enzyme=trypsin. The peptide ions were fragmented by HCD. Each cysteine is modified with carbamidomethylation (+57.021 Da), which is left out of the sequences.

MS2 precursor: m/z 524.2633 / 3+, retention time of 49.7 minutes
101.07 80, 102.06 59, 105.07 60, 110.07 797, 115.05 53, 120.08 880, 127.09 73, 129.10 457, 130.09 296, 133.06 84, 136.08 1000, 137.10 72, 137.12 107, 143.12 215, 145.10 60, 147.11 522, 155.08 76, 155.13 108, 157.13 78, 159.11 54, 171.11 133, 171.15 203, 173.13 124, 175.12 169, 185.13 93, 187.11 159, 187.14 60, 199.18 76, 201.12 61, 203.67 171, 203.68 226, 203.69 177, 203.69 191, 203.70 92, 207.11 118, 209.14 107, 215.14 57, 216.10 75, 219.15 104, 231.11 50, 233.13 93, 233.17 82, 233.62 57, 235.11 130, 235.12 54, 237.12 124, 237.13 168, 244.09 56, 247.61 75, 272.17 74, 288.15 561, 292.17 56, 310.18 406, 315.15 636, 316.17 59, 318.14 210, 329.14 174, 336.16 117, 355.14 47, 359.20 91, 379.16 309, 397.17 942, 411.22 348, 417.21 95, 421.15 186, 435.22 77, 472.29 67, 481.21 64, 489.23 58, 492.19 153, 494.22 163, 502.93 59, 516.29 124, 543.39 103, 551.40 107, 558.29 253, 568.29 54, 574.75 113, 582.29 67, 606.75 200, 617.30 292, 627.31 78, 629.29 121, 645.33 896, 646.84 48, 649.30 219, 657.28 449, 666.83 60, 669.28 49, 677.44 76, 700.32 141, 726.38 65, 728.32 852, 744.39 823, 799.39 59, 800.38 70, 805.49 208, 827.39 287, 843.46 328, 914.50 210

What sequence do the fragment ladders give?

The uncharged mass of the precursor at m/z 524.2633 (3+) is 1569.768 Da.

The y ions, taken from the C-terminus, build up from water plus a proton (19.018):
y1 147.11: +128.09 = K
y2 310.18: +163.07 = Y
y3 411.22: +101.04 = T
y4 558.29: +147.07 = F
y5 645.33: +87.04 = S
y6 744.39: +99.06 = V
y7 843.46: +99.07 = V
y8 914.50: +71.04 = A
From the end of the y ladder to the whole peptide (MH+): 656.28 = a gap (residues unknown)

Take a proton (1.007) as the start and read the b series from the N-terminus:
b2 237.13: +236.12 = maybe H + V; order not shown
b3 397.17: +160.04 = C(+57.02)
b4 494.22: +97.05 = P
b5 657.28: +163.06 = Y
b6 728.32: +71.04 = A
b7 827.39: +99.07 = V

Together the steps give {236.12}CPYAVVSFTYK, with each open stretch written as its mass.

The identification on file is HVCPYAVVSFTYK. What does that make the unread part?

236.12 = HV (calculated 236.127)
The whole peptide comes to 1569.765 Da, against 1569.768 measured.

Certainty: confident
Explained peaks: 110.07 = immonium H; 120.08 = immonium F; 129.10 = y(1)-H2O; 130.09 = y(1)-NH3; 136.08 = immonium Y; 143.12 = internal AV-CO; 147.11 = y(1); 159.11 = internal VS-CO; 171.11 = internal AV; 187.11 = internal VS; 207.11 = internal YA-CO; 209.14 = a(2); 235.11 = internal YA; 237.13 = b(2); 247.61 = b(4)^2; 292.17 = y(2)-H2O; 310.18 = y(2); 318.14 = internal SFT-H2O; 329.14 = b(5)^2; 336.16 = internal SFT; 379.16 = b(3)-H2O; 397.17 = b(3); 411.22 = y(3); 421.15 = internal CPY; 435.22 = internal VSFT; 492.19 = internal CPYA; 494.22 = b(4); 558.29 = y(4); 627.31 = y(5)-H2O; 629.29 = a(5); 645.33 = y(5); 657.28 = b(5); 700.32 = a(6); 726.38 = y(6)-H2O; 728.32 = b(6); 744.39 = y(6); 799.39 = a(7); 827.39 = b(7); 843.46 = y(7); 914.50 = y(8)